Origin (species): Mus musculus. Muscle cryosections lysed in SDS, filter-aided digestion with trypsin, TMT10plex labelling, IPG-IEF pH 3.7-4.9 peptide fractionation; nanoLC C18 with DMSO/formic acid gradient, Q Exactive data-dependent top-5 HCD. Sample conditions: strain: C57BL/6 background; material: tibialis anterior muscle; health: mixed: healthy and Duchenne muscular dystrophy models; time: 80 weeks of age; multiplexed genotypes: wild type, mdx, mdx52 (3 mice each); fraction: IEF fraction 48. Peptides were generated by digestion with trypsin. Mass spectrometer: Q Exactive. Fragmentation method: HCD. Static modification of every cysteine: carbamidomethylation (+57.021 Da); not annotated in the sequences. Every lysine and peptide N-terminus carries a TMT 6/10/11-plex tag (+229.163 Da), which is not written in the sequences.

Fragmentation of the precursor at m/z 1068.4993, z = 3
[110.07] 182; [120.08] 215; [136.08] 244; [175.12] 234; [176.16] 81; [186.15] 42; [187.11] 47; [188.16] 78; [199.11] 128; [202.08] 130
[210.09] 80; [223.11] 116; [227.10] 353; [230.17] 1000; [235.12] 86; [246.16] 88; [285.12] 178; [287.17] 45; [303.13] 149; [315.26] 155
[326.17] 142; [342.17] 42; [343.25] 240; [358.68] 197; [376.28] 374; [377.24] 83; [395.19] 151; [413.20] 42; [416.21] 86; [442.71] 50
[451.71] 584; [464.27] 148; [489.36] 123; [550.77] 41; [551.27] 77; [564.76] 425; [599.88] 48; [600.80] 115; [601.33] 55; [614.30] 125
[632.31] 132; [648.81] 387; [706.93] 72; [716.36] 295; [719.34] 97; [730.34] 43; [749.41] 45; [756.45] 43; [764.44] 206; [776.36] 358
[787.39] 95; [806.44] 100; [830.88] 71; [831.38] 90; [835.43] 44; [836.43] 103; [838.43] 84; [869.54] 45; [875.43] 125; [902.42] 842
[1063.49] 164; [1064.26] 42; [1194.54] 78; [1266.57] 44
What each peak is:
y1: 175.12
y2: 246.16
y6: 632.31
y7: 719.34
y8: 776.36
y9: 875.43
y11: 1063.49
y12: 1194.54
b1: 377.24
b2: 464.27
b3: 601.33
b4: 716.36
b4++: 358.68
b5: 787.39
b6: 902.42
b6++: 451.71
b8++: 564.76
b9++: 614.30
b6-H2O++: 442.71
b10-H2O++: 648.81
b11-H2O++: 730.34
b13-H2O++: 830.88
b13-NH3++: 831.38
int VS: 187.11
int PE-CO: 199.11
int NS: 202.08
int PE: 227.10
int GSGT: 303.13
int PEV: 326.17
int PEVS: 413.20
imm H: 110.07
imm F: 120.08
imm Y: 136.08
cleaved tag: 230.17
Peptide matches:
1) FSHDADPEVSYNSIFAMGMVGSGTNNAR | high, 99%
Molecular formula: C134[13C]4H208N37[15N]O46S2
Precursor mass error: +3.4 ppm
Intensity explained: 71%
Cleavages seen: 16 of 27
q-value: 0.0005
From protein: 26S proteasome non-ATPase regulatory subunit 2 (Psmd2, Q8VDM4)
Order not fixed by the main ion series: P7-E8, S10-A16, G18-M19, G23-N26